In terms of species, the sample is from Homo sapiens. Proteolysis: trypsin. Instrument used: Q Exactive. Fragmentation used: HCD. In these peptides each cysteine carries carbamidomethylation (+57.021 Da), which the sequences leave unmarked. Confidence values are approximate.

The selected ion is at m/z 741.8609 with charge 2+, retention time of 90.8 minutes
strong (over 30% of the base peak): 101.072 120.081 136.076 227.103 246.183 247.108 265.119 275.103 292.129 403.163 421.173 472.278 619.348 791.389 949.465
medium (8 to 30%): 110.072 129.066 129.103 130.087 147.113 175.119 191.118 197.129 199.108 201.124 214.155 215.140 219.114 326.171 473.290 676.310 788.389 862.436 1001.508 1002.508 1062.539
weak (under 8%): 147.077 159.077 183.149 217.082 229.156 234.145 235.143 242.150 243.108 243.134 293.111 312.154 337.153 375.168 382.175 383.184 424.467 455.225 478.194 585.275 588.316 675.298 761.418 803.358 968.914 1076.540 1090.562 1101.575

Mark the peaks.
147.113 is y_1 +K | 246.183 is y_2 +V | 472.278 is y_4 +PE | 619.348 is y_5 +F | 791.389 is y_7 +GD | 862.436 is y_8 +A | 949.465 is y_9 +S | 1062.539 is y_10 +I | 293.111 is b_2 +EY | 421.173 is b_3 +Q | 129.103 is y_1-H2O | 130.087 is y_1-NH3 | 229.156 is y_2-NH3 | 275.103 is b_2-H2O | 403.163 is b_3-H2O | 675.298 is b_6-NH3 | 265.119 is a_2 | 129.066 is internal AG | 159.077 is internal SA | 199.108 is internal PE-CO | 201.124 is internal IS | 214.155 is internal QI-CO | 227.103 is internal PE | 242.150 is internal QI | 292.129 is internal YQ | 326.171 is internal PEV | 101.072 is immonium Q | 120.081 is immonium F | 136.076 is immonium Y

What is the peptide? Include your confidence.
EYQISAGDFPEVK
Probability: 0.99
Runners-up: nothing close

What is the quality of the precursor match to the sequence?
The m/z calculates to 741.8592, so the error is +2.3 ppm.

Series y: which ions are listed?
y1, y2, y4, y5, y7, y8, y9 and y10.